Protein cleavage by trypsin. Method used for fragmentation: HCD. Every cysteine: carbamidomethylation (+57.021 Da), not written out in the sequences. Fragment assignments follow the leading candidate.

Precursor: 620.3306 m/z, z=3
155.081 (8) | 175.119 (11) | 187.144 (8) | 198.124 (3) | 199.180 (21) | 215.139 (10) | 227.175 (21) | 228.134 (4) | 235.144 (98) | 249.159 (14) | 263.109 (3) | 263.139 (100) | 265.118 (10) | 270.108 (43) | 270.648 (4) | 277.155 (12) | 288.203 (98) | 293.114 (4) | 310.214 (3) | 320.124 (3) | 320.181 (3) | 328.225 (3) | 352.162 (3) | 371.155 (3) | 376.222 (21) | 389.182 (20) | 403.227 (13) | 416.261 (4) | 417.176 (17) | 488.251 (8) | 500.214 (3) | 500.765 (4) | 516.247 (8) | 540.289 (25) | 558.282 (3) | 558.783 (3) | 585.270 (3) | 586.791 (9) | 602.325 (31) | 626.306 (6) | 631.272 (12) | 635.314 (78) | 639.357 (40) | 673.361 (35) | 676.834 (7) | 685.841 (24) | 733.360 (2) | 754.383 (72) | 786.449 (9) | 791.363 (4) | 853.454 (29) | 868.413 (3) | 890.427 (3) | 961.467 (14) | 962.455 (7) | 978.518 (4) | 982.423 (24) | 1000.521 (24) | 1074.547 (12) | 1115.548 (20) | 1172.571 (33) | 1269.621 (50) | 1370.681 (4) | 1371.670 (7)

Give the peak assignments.
175.119 -> y1 | 288.203 -> y2 | 403.227 -> y3 | 540.289 -> y4 | 270.648 -> y4(2+) | 639.357 -> y5 | 320.181 -> y5(2+) | 754.383 -> y6 | 853.454 -> y7 | 1000.521 -> y8 | 500.765 -> y8(2+) | 1115.548 -> y9 | 558.282 -> y9(2+) | 1172.571 -> y10 | 586.791 -> y10(2+) | 1269.621 -> y11 | 635.314 -> y11(2+) | 1370.681 -> y12 | 685.841 -> y12(2+) | 263.139 -> b2 | 376.222 -> b3 | 626.306 -> y11-H2O(2+) | 676.834 -> y12-H2O(2+) | 235.144 -> a2 | 155.081 -> int(PG) | 187.144 -> int(LT-CO) | 199.180 -> int(IL-CO) | 215.139 -> int(LT) | 227.175 -> int(IL) | 249.159 -> int(YI-CO) | 270.108 -> int(PGD) | 277.155 -> int(YI) | 310.214 -> int(ILT-H2O) | 320.124 -> int(GDF) | 328.225 -> int(ILT) | 352.162 -> int(DVH) | 371.155 -> int(TPGD) | 417.176 -> int(PGDF) | 516.247 -> int(PGDFV) | 631.272 -> int(PGDFVD) | 558.783 -> y9(2+) 13C

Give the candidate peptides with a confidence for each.
VYILTPGDFVDVHDLR, 0.99

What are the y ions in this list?
y1, y2, y3, y4, y5, y6, y7, y8, y9, y10, y11 and y12.

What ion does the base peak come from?
That's b2 at m/z 263.139, in other words the first 2 residues (VY), charge 1+.

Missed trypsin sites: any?
No missed cleavages.

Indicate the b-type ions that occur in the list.
b2 and b3.